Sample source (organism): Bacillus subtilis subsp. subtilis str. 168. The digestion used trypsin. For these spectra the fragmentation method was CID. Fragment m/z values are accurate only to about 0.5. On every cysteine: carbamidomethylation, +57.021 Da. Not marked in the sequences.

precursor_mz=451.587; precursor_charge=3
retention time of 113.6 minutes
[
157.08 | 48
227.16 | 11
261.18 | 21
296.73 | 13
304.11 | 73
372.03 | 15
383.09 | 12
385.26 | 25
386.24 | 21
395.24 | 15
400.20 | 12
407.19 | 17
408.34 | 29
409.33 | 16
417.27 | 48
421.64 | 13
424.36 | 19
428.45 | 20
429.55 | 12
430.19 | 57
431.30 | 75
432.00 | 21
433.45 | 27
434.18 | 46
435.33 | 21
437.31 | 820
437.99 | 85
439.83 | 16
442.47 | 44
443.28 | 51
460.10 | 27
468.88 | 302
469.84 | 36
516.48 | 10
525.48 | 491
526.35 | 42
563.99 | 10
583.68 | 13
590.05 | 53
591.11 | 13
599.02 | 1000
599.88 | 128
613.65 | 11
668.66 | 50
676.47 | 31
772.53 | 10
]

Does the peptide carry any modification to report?
The answer is yes: carbamylation on the N-terminus.

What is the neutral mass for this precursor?
The m/z less the proton mass (1.00728), all multiplied by 3, is 1351.739 Da.

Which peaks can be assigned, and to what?
599.02: y9++
525.48: y8++
468.88: y7++
304.11: b2
417.27: b3
157.08: b1
385.26: y3

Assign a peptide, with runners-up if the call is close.
(carb)-LFLFTFRTHK [85%]

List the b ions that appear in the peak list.
b1, b2 and b3.

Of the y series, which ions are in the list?
y3, y7, y8 and y9.